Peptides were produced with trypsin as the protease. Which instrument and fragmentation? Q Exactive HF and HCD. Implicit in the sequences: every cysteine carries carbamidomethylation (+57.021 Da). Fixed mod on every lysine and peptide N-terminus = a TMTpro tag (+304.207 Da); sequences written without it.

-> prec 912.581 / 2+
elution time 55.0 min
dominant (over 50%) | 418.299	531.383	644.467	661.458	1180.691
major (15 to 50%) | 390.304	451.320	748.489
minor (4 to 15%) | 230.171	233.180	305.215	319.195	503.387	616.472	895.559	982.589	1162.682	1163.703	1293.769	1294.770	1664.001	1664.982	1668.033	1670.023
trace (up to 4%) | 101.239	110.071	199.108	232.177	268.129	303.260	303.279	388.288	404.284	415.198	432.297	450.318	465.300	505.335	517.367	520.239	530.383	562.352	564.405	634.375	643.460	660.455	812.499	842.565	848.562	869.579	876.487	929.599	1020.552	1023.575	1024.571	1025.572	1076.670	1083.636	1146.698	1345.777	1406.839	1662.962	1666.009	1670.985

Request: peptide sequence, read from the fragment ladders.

At charge 2+, a precursor m/z of 912.581 gives a neutral mass of 1823.147 Da.

y series read C-terminus first; origin at water plus a proton (19.018):
y1 451.320: +432.302 = K(+304.21)
y2 564.405: +113.085 = L/I
y3 661.458: +97.053 = P
y4 748.489: +87.031 = S
y5 895.559: +147.070 = F
y6 982.589: +87.030 = S
y7 1083.636: +101.047 = T
y8 1180.691: +97.055 = P
y9 1293.769: +113.078 = L/I
MH+ minus the last y ion: 530.39 = perhaps L/I + L/I, after taking off the terminal +304.21

b ladder, starting at 1.007 for a proton, read from the N-terminus:
b1 418.299: +417.292 = L/I with the terminal +304.21
b2 531.383: +113.084 = L/I
b3 644.467: +113.084 = L/I
b5 842.565: +198.098 = perhaps P + T (order unknown)
b6 929.599: +87.034 = S
b7 1076.670: +147.071 = F
b8 1163.703: +87.033 = S
Gap between the last b ion and the whole peptide (MH+, less water): 642.44 = an unread stretch

LLIPTSFSPLK is the matched peptide, and its calculated mass is 1823.142 Da. These steps cannot tell L from I.

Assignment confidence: firm
Peak assignments: y1 451.320, y2 564.405, y3 661.458, y4 748.489, y5 895.559, y6 982.589, y7 1083.636, y8 1180.691, y9 1293.769, b1 418.299, b2 531.383, b3 644.467, b5 842.565, b6 929.599, b7 1076.670, b8 1163.703, y8-H2O 1162.682, a1 390.304, a2 503.387, a3 616.472, internal PT 199.108, internal PTSFS 520.239, cleaved tag 305.215, y9 M+1 1294.770